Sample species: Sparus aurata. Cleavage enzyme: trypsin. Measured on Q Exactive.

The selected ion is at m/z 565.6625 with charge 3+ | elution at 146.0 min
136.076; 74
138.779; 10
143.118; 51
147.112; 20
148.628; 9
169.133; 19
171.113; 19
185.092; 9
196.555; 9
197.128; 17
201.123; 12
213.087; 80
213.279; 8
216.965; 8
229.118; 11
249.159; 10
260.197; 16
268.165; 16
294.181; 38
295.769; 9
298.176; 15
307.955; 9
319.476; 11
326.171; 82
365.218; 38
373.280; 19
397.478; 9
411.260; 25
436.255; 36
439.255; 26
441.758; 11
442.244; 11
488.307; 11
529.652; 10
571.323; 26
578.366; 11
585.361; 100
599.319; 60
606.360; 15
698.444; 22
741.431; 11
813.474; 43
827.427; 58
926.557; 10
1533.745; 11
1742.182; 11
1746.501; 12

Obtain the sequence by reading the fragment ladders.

The precursor's neutral mass is 1693.966 Da, given m/z 565.6625 and charge 3+.

y series, read from the C-terminus, beginning at water plus a proton (19.018):
y1 147.112: +128.094 = K
y2 260.197: +113.085 = L/I
y3 373.280: +113.083 = L/I
y4 488.307: +115.027 = D
y5 585.361: +97.054 = P
y6 698.444: +113.083 = L/I
y7 813.474: +115.030 = D
y8 926.557: +113.083 = L/I
End of the y ladder to MH+: 768.42 = residues not identified by this step

b ions: N-terminus first, starting mass one proton (1.007):
b2 171.113: +170.106 = perhaps A + V, or G + L/I (order unknown)
b3 268.165: +97.052 = P
b4 365.218: +97.053 = P
b(n) 606.360: +241.142 = perhaps L/I + Q (order unknown)

Joining the ladders at b 606.360 and y 926.557: 163.06 = Y

Sequence with mass gaps: <170.106>PP<241.142>YLDLPDLLK. Leu and Ile weigh the same, so both are written L.

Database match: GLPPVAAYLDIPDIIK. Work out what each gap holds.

GL weighs 170.106, for the gap of 170.106.
VAA weighs 241.143, for the gap of 241.142.
Peptide mass: 1693.965 Da (calculated).

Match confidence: 0.99
Annotation:
- Imm-Y, 136.076
- a2, 143.118
- y1, 147.112
- b2, 171.113
- y2, 260.197
- b3, 268.165
- int. PPV, 294.181
- int. DIP, 326.171
- b4, 365.218
- y3, 373.280
- int. PPVAA, 436.255
- int. LDIP, 439.255
- y4, 488.307
- a7, 578.366
- y5, 585.361
- int. PPVAAY, 599.319
- b7, 606.360
- y6, 698.444
- y7, 813.474
- y8, 926.557